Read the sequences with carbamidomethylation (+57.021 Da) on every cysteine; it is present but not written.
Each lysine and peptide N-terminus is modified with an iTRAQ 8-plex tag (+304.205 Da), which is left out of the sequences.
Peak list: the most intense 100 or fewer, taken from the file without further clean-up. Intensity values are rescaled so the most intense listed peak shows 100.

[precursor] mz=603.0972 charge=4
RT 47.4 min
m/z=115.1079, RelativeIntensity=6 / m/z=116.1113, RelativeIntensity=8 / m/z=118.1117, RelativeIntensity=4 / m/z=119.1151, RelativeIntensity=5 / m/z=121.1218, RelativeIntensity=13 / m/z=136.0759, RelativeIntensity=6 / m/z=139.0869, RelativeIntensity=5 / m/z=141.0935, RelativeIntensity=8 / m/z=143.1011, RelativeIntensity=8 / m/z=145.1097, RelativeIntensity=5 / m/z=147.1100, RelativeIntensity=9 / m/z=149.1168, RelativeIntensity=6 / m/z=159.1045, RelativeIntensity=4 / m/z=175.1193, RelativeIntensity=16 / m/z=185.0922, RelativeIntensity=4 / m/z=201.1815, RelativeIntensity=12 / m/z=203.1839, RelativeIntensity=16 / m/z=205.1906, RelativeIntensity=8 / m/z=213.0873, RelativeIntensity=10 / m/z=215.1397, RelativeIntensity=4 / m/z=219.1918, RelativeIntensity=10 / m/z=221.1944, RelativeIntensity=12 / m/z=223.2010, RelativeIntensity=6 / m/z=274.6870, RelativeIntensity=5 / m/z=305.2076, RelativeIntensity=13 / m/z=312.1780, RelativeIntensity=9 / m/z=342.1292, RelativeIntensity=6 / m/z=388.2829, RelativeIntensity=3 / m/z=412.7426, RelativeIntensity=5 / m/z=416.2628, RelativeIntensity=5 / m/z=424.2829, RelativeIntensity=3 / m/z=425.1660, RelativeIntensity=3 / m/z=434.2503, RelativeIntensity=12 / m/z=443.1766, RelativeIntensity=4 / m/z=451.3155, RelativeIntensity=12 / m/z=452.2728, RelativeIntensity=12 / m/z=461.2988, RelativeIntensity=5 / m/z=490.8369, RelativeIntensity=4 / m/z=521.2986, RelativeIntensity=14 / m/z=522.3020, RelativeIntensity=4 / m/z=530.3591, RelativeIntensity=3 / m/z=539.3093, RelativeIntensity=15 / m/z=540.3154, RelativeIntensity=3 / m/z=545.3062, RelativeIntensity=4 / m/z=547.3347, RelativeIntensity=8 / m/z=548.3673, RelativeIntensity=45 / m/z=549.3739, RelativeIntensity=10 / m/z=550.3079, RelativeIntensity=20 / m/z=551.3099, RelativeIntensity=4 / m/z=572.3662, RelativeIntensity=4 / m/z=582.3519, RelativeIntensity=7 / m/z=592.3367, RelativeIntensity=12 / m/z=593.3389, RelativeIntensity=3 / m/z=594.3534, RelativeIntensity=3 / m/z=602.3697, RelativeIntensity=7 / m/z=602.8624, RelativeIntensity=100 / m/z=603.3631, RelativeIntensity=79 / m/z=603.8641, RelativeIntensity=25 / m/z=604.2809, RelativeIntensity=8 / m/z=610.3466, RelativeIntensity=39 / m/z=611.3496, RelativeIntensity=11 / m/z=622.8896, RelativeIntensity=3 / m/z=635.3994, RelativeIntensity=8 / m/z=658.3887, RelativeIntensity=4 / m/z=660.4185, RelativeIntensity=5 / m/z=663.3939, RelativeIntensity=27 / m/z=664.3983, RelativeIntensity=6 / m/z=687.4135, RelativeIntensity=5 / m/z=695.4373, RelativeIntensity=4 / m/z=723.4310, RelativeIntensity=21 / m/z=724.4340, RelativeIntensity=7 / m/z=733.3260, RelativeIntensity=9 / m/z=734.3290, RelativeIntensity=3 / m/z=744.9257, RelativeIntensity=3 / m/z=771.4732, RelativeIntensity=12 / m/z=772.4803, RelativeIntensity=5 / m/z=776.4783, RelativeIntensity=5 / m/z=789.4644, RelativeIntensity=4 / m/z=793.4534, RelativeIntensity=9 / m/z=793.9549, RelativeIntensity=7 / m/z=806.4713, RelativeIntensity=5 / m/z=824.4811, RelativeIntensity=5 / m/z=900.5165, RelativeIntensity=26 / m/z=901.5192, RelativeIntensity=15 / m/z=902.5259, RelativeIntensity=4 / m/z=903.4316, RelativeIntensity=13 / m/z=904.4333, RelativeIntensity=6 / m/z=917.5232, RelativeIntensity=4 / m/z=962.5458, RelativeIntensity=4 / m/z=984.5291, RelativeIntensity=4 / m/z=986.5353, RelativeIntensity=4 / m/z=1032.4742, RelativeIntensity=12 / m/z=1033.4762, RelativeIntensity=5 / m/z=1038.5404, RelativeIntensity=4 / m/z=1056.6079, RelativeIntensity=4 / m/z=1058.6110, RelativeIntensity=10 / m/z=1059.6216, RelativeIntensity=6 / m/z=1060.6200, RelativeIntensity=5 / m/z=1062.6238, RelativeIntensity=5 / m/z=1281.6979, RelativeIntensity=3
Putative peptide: FSALTPDETYKPK, 99%
Modifications: only the fixed ones | Molecular formula: C90[13C]21H177N24[15N]3O31 | Calculated mass: 2408.3719 Da | Error: -5.1 ppm | Share of listed intensity explained: 34% | Cleavages seen: 11 of 12 | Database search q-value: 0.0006 | Measured neutral mass: 2408.360 Da | Residues the ladder does not order: F1-S2
What each peak is:
reporter	115.1079
reporter	116.1113
reporter	118.1117
reporter	119.1151
reporter	121.1218
Y immonium	136.0759
y2++	274.6870
int(PDE)	342.1292
a1+	424.2829
int(TPDE)	443.1766
y1+	451.3155
y3++	490.8369
b2-H2O+	521.2986
b2-H2O+ isotope	522.3020
y2-H2O+	530.3591
b2+	539.3093
b2+ isotope	540.3154
y2+	548.3673
y2+ isotope	549.3739
y4++	572.3662
a3+	582.3519
b3-H2O+	592.3367
b3-H2O+ isotope	593.3389
b3+	610.3466
b3+ isotope	611.3496
y5++	622.8896
y6++	687.4135
a4+	695.4373
b4+	723.4310
b4+ isotope	724.4340
y7++	744.9257
y8++	793.4534
y8++ isotope	793.9549
b5-H2O+	806.4713
b5+	824.4811
y10++	900.5165
int(PDETYK)	1038.5404

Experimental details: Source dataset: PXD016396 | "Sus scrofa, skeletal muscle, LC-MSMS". The biological material was derived from Sus scrofa domesticus. Conditions of this sample: run type: fraction series; strain: Duroc x Landrace x Large White crossbred; material: longissimus dorsi skeletal muscle; multiplexed diets: control (1.31% lysine), lysine deficiency (0.83% lysine), lysine rescue, pooled reference; fraction: 14. Proteolysis was carried out with trypsin. Measured on Orbitrap Fusion (HCD).